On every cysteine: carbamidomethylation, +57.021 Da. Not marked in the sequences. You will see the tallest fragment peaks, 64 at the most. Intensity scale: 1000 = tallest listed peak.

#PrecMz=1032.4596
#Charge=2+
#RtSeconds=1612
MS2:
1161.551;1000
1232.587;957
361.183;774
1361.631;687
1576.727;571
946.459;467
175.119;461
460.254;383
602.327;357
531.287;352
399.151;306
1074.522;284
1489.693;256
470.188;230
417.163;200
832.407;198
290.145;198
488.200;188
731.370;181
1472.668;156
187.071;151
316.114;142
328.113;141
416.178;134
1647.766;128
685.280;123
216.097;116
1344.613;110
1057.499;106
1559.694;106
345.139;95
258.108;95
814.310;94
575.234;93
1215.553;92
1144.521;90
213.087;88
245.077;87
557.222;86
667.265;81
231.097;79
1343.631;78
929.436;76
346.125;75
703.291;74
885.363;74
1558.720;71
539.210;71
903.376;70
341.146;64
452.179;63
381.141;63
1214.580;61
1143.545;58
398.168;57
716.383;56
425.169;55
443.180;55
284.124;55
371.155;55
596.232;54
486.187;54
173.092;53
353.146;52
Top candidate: ADETASQEASQNTEAAVADR, probability 99%
Modifications: none | Formula: C80H130N26O38 | Protein match: Small ribosomal subunit protein uS17 (rpsQ, Q0RRR2) | Neutral mass: 2062.905 Da | Residues whose order the peaks leave open: A1-D2
Matched peaks: y1 (175.12); y2 (290.15); y3 (361.18); y4 (460.25); y5 (531.29); y6 (602.33); y7 (731.37); y8 (832.41); y9 (946.46); y10 (1074.52); y11 (1161.55); y12 (1232.59); y13 (1361.63); y14 (1489.69); y15 (1576.73); y16 (1647.77); b2 (187.07); b3 (316.11); b4 (417.16); b5 (488.20); b6 (575.23); b7 (703.29); b9 (903.38); y9-NH3 (929.44); y10-NH3 (1057.50); y11-H2O (1143.55); y11-NH3 (1144.52); y12-H2O (1214.58); y12-NH3 (1215.55); y13-H2O (1343.63); y13-NH3 (1344.61); y14-NH3 (1472.67); y15-H2O (1558.72); y15-NH3 (1559.69); b4-H2O (399.15); b5-H2O (470.19); b6-H2O (557.22); b7-H2O (685.28); b9-H2O (885.36); TA internal (173.09); ET-H2O internal (213.09); SQ internal (216.10); ET internal (231.10); DE internal (245.08); QE internal (258.11); DET-H2O internal (328.11); SQE internal (345.14); DET internal (346.13); ASQE internal (416.18)

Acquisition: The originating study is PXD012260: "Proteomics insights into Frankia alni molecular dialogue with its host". Sampled organism(s): Frankia alni ACN14a. Sample details: strain: ACN14a. Peptides were generated by digestion with trypsin. The measurements were made on Q Exactive.